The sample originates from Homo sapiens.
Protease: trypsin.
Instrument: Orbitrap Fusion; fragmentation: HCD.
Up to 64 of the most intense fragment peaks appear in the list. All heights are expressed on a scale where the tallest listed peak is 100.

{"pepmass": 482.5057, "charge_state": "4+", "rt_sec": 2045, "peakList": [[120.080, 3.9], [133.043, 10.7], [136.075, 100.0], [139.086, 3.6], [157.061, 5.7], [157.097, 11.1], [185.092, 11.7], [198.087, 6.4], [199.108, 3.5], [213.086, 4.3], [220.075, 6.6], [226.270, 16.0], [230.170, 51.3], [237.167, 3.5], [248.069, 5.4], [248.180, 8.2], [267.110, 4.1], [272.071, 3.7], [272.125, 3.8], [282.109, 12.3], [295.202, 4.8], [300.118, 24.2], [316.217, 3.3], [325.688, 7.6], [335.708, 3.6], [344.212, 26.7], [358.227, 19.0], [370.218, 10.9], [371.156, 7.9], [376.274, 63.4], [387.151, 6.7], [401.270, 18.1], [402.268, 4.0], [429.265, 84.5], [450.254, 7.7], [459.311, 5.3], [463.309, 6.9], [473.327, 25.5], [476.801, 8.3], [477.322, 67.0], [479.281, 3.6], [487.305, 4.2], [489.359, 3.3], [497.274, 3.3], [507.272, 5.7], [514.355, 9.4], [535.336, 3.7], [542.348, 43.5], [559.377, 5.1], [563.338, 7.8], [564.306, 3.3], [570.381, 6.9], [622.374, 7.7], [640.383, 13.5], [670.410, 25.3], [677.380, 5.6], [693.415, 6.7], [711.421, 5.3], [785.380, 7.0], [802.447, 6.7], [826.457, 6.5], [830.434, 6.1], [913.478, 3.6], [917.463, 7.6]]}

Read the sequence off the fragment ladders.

The 4+ precursor at m/z 482.5057 corresponds to a neutral mass of 1925.994 Da.

Starting from water plus a proton (19.018), the y series reads from the C-terminus:
y1 376.274: +357.256 = K(+229.16)
y2 477.322: +101.048 = T
y3 640.383: +163.061 = Y
y4 711.421: +71.038 = A
y5 826.457: +115.036 = D
y6 913.478: +87.021 = S
Last y -> MH+ (whole peptide): 1013.52 = a gap that this step does not resolve

b series, reading in from the N-terminus, initial value a proton (1.007):
b 358.227: +357.220 = a mass that would fit Q, or A + G, after taking off the terminal +229.16
b 429.265: +71.038 = A
b 542.348: +113.083 = L/I
b 670.410: +128.062 = Q
b 830.434: +160.024 = C(+57.02)
b 917.463: +87.029 = S

Given the precursor mass, the b ion at 917.463 and the y ion at 913.478 break bonds that are 97.07 apart: P

Result: [357.220]ALQC(cam)SPSDAYTK(tmt), incomplete where a mass is shown. Any L could be I.

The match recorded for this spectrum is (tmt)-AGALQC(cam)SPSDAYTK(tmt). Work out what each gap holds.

(tmt)-AG accounts for the 357.220 gap (calc. 357.222).
Total: 1925.992 Da calculated, 1925.994 Da from the precursor.

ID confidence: 0.99
Peak identities: immonium C(cam) at 133.043, immonium Y at 136.075, int(SP-CO) at 157.097, int(SP) at 185.092, int(C(cam)S-CO) at 220.075, whole tag at 230.170, int(C(cam)S) at 248.069, int(SPS) at 272.125, int(PSD-H2O) at 282.109, int(PSD) at 300.118, b(2) at 358.227, int(PSDA) at 371.156, y(1) at 376.274, int(SPSD) at 387.151, a(3) at 401.270, b(3) at 429.265, y(2)-H2O at 459.311, y(2) at 477.322, a(4) at 514.355, b(4) at 542.348, y(3)-H2O at 622.374, y(3) at 640.383, b(5) at 670.410, y(4)-H2O at 693.415, y(4) at 711.421, y(5) at 826.457, b(6) at 830.434, y(6) at 913.478, b(7) at 917.463